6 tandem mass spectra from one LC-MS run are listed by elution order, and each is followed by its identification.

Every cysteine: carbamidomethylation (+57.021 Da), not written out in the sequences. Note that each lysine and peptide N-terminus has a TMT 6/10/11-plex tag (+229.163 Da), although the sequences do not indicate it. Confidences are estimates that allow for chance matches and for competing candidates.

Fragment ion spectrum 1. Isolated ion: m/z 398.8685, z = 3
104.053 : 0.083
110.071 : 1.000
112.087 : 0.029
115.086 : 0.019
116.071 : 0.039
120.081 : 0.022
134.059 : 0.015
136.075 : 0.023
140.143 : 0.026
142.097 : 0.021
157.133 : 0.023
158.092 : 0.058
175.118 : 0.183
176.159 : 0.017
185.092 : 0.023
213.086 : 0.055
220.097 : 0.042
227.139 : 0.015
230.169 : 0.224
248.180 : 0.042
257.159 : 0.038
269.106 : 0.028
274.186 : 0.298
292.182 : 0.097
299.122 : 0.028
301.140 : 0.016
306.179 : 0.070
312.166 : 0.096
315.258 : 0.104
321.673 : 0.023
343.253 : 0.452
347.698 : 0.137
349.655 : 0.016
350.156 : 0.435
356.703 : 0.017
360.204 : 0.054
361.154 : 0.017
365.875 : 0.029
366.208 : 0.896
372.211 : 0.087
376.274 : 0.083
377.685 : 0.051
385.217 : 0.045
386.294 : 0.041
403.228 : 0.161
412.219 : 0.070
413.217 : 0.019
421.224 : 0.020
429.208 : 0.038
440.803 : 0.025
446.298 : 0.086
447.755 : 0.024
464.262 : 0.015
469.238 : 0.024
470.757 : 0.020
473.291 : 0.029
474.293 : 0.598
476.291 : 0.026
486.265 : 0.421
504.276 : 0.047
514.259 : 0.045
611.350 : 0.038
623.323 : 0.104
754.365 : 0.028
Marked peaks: immonium M (104.053), immonium H (110.071), immonium R-NH3 (112.087), y1-NH3+ (158.092), y1+ (175.118), whole tag (230.169), y2-NH3+ (257.159), int. MH (269.106), y2+ (274.186), b3++ (306.179), y5-H3PO4++ (312.166), a1+ (315.258), b1+ (343.253), b4-H3PO4++ (347.698), y5++ (361.154), parent-H3PO4+++ (366.208), y6-H3PO4++ (377.685), y3-H2O+ (385.217), y3+ (403.228), b5-H3PO4++ (412.219), a2+ (446.298), b2+ (474.293), y4-H3PO4+ (486.265), b3+ (611.350), y5-H3PO4+ (623.323), y6-H3PO4+ (754.365)
Top hit: LMHT(ph)EVR 0.99
Bonds covered: 6 of 6
Source protein: PTS system, IIA component (CA_C0233, Q97MG5)

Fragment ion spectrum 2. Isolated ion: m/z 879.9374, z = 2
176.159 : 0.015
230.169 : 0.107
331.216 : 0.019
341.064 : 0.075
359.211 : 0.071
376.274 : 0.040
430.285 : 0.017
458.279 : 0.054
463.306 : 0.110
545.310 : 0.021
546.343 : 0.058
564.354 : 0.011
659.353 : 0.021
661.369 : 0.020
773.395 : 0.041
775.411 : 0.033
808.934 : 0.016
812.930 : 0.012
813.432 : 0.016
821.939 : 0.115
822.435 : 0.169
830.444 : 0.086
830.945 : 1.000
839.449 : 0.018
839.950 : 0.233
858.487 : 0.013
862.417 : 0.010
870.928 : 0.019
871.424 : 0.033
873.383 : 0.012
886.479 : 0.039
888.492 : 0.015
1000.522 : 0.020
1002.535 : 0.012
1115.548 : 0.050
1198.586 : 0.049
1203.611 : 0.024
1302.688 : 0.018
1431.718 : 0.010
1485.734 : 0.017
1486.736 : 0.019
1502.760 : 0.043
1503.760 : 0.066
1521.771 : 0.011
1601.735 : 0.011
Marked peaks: whole tag (230.169), a1+ (331.216), b1+ (359.211), y1+ (376.274), a2+ (430.285), b2+ (458.279), y2+ (463.306), b3+ (545.310), y3-H3PO4+ (546.343), b4+ (659.353), y4-H3PO4+ (661.369), b5+ (773.395), y5-H3PO4+ (775.411), parent-H3PO4++ (830.945), a6+ (858.487), parent-H2O++ (870.928), parent-NH3++ (871.424), y5+ (873.383), b6+ (886.479), y6-H3PO4+ (888.492), b7+ (1000.522), y7-H3PO4+ (1002.535), b8+ (1115.548), b9-H3PO4+ (1198.586), y9-H3PO4+ (1203.611), y10-H3PO4+ (1302.688)
Top hit: EVSNNINDT(ph)SK 0.98
Bonds covered: 10 of 10
Source protein: non-specific serine/threonine protein kinase (CA_C0404, Q97LZ6)

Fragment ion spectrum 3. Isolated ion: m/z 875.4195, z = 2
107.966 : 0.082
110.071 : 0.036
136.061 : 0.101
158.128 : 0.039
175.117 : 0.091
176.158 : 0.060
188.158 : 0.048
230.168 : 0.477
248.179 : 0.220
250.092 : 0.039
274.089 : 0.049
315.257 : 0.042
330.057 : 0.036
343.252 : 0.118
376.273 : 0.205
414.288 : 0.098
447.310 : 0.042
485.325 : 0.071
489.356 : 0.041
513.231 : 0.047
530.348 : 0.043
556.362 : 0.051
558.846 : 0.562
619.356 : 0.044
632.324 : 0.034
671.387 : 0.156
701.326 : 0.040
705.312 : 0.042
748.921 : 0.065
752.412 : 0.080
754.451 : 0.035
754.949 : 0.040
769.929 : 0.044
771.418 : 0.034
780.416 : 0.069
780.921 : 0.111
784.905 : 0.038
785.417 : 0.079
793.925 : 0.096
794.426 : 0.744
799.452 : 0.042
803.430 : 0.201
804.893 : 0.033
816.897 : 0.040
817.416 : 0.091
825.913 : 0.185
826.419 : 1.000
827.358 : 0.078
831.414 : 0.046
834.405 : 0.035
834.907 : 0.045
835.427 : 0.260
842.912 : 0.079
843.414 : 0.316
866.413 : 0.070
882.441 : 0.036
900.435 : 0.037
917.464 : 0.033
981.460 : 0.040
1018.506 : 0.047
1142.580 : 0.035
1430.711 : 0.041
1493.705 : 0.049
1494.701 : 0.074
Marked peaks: whole tag (230.168), a1+ (315.257), b1+ (343.252), y1+ (376.273), b2+ (414.288), y2+ (447.310), b3+ (485.325), y3-CH4SO+ (530.348), b4+ (556.362), b5+ (671.387), y5+ (752.412), parent-H3PO4++ (826.419), b6+ (831.414), parent-CH4SO++ (843.414), parent-H2O++ (866.413), b7-H3PO4+ (900.435), y7-H3PO4+ (981.460)
Top hit: LAAADCS(ph)ASM(ox)AK 0.95
Bonds covered: 9 of 11
Source protein: Serine--tRNA ligase 2 (serS2, Q97N21)

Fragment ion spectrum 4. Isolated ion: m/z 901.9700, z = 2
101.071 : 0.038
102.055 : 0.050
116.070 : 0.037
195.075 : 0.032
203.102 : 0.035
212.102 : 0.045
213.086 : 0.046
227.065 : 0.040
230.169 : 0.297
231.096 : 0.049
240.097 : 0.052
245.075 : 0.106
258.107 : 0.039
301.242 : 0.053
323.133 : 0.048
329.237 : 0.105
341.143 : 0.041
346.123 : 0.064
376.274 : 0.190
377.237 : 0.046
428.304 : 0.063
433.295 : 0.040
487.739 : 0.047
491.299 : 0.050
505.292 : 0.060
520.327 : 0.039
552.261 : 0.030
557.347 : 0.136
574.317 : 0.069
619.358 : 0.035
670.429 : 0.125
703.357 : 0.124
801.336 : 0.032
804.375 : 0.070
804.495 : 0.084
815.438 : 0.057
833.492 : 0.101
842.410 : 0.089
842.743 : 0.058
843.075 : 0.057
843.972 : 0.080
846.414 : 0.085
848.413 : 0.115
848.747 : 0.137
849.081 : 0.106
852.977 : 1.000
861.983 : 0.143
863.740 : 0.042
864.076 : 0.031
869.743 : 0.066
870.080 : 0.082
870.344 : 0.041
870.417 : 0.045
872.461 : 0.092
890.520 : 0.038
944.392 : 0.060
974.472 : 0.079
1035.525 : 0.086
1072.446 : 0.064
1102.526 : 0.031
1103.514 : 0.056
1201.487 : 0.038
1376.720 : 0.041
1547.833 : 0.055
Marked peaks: immonium E (102.055), whole tag (230.169), a1+ (301.242), b1+ (329.237), y1+ (376.274), b2+ (428.304), y2+ (433.295), y3+ (520.327), b3+ (557.347), b4+ (670.429), y6-H3PO4+ (815.438), b5+ (833.492), parent-H3PO4++ (852.977), y7-H3PO4+ (872.461), b6+ (890.520), y8-H3PO4+ (1035.525), y11-H3PO4+ (1376.720)
Top hit: VVEIYGPES(ph)SGK 0.95
Bonds covered: 9 of 11
Source protein: Protein RecA (recA, P58254)

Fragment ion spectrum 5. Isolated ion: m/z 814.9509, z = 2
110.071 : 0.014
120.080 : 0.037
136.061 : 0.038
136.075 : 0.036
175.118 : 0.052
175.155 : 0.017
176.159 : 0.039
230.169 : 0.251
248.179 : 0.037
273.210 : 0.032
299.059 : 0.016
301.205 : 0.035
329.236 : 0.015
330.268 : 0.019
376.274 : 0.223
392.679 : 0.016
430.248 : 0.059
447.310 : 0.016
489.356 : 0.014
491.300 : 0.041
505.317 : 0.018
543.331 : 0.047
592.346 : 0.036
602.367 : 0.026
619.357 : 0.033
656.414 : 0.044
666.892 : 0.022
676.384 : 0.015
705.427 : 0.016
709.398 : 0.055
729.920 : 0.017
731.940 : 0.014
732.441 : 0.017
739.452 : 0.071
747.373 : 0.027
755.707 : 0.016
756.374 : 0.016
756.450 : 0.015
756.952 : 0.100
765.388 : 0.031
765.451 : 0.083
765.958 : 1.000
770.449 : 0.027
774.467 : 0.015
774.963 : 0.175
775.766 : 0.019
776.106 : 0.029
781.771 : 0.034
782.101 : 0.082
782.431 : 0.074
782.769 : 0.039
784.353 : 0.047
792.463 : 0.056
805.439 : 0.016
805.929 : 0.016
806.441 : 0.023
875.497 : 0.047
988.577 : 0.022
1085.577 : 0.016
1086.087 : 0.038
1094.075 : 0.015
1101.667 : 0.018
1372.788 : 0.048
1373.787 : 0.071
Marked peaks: whole tag (230.169), a1+ (273.210), b1+ (301.205), y1+ (376.274), b2+ (430.248), y2+ (505.317), b3+ (543.331), y3+ (592.346), b4+ (656.414), y4+ (705.427), b5-H3PO4+ (739.452), parent-H3PO4++ (765.958), y5+ (792.463), y6-H3PO4+ (875.497), y7-H3PO4+ (988.577), y8-H3PO4+ (1101.667)
Top hit: AELIT(ph)SISEK 0.98
Bonds covered: 9 of 9
Source protein: DNA binding protein HU (hbs, Q97EA3)

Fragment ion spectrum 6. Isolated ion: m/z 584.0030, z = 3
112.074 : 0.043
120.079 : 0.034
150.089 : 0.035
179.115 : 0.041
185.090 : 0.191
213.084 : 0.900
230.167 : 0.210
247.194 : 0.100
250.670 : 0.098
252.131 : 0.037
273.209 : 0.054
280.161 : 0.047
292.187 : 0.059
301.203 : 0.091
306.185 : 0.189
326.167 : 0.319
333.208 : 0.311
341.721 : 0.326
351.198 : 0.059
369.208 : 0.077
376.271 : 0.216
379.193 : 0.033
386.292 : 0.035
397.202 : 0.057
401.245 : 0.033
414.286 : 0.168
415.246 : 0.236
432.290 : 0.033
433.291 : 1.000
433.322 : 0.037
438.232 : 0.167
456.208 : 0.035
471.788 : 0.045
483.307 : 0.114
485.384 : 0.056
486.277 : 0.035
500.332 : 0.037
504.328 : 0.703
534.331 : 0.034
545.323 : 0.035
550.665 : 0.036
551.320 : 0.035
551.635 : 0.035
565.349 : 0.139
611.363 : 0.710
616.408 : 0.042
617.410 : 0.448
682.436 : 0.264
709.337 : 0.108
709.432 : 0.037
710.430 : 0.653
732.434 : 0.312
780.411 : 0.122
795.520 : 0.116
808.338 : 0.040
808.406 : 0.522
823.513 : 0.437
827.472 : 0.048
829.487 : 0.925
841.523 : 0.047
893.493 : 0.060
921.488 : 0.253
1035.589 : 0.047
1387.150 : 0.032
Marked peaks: int. PD-CO (185.090), int. PD (213.084), whole tag (230.167), a1+ (273.209), b1+ (301.203), int. IPD (326.167), y1+ (376.271), a2+ (386.292), int. PDLA (397.202), b2+ (414.286), y6++ (415.246), y2+ (433.291), y7++ (471.788), b3-H3PO4+ (483.307), y3+ (504.328), b4-H3PO4+ (611.363), y4+ (617.410), b4+ (709.337), b5-H3PO4+ (710.430), y5+ (732.434), a5+ (780.411), b5+ (808.406), b6-H3PO4+ (823.513), y6+ (829.487), a6+ (893.493), b6+ (921.488), b8-H3PO4+ (1035.589)
Top hit: AIS(ph)QVIPDLAGK 0.99
Bonds covered: 10 of 11
Source protein: Glyceraldehyde-3-phosphate dehydrogenase (gap, O52631)

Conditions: Species sampled: Clostridium acetobutylicum. Conditions of this sample: medium: P2 fermentation medium. Peptides were produced with trypsin as the protease. MS instrument: Q Exactive | fragmentation: HCD.